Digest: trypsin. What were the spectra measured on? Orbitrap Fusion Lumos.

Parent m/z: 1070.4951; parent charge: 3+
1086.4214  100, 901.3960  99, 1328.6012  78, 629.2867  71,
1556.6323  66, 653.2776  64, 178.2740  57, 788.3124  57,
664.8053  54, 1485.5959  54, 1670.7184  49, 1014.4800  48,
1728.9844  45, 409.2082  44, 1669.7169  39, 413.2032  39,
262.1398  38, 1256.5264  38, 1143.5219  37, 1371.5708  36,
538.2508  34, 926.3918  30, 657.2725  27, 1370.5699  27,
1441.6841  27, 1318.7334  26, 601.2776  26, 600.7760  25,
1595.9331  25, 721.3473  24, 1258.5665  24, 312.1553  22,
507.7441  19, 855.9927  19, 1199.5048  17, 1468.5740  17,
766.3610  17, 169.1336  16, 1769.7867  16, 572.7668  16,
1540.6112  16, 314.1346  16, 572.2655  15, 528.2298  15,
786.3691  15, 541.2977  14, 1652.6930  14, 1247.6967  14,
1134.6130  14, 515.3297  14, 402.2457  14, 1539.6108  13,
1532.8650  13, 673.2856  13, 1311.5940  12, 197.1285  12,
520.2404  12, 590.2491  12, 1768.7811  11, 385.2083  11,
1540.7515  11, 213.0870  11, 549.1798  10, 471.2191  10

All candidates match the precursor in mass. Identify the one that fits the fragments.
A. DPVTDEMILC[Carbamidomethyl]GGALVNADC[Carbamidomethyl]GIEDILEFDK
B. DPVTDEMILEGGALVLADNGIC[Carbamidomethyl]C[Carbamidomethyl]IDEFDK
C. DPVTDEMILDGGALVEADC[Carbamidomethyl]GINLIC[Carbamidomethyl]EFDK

Answer: B
The matched b and y ions number 11 for A, 26 for B and 11 for C.

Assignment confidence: 95%
Peak labels:
1086.4214 y8
901.3960 b8
1328.6012 b13
1556.6323 y13
653.2776 y5
788.3124 b7
1485.5959 y12
1670.7184 y14 13C
1014.4800 b9
409.2082 y3
1669.7169 y14
413.2032 b4
262.1398 y2
1256.5264 y10
1143.5219 b10
1371.5708 y11 13C
538.2508 y4
926.3918 y7
657.2725 b6
1370.5699 y11
1441.6841 b14
312.1553 b3
1199.5048 y9
1468.5740 y12-NH3
766.3610 y6
169.1336 PV-CO internal
1769.7867 y15 13C
1540.6112 y13-NH3 13C
528.2298 b5
1652.6930 y14-NH3
1539.6108 y13-NH3
673.2856 PVTDEM internal
197.1285 PV internal
520.2404 y4-H2O
1768.7811 y15
385.2083 a4
1540.7515 b15
213.0870 b2
549.1798 C[Carbamidomethyl]C[Carbamidomethyl]ID internal